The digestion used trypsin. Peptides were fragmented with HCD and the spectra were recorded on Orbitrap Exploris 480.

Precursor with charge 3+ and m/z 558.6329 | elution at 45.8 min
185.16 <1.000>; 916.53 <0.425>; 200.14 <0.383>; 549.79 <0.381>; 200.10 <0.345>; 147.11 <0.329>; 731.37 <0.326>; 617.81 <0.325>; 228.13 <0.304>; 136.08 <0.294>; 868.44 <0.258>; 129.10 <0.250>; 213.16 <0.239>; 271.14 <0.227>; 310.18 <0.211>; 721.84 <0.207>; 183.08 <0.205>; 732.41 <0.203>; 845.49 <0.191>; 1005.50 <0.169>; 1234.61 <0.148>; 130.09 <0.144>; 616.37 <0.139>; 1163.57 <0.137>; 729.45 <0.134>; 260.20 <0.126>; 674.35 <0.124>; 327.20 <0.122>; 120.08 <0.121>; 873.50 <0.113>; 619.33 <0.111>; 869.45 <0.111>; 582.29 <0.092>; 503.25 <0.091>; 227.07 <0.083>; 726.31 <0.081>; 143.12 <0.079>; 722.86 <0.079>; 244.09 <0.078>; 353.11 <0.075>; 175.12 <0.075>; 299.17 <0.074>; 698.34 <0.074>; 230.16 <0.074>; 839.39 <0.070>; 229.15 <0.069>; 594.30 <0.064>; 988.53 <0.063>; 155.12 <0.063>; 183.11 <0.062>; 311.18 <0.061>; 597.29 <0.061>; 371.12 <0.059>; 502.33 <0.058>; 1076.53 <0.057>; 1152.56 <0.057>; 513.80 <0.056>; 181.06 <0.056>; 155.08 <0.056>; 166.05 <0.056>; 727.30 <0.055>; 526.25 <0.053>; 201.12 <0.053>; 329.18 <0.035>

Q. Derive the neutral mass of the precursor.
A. It is 1672.877 Da, since (m/z − 1.00728) × 3 gives that value.

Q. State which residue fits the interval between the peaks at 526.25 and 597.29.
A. The spacing of 71.04 matches alanine (A), whose residue mass is 71.04.

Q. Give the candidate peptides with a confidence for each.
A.
* VINIASAHGLTASEYK (prob. 99%)

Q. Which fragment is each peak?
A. y1-H2O = 129.10; y1-NH3 = 130.09; Y immonium = 136.08; y1 = 147.11; a2 = 185.16; int. IN-CO = 200.14; b2 = 213.16; int. IN = 228.13; int. NIA = 299.17; y2 = 310.18; b3 = 327.20; y9++ = 503.25; y4 = 526.25; y11++ = 582.29; y5 = 597.29; y12++ = 617.81; y13++ = 674.35; y6 = 698.34; y14-NH3++ = 722.86; y14++ = 731.37; y8 = 868.44; y9 = 1005.50; y10 = 1076.53; y11 = 1163.57; y12 = 1234.61
Looks chimeric with: AQALIEETLK, 2+, precursor 558.32. Ions: b2 = 200.10; y2 = 260.20; b3 = 271.14; y5 = 619.33; y7 = 845.49; y8 = 916.53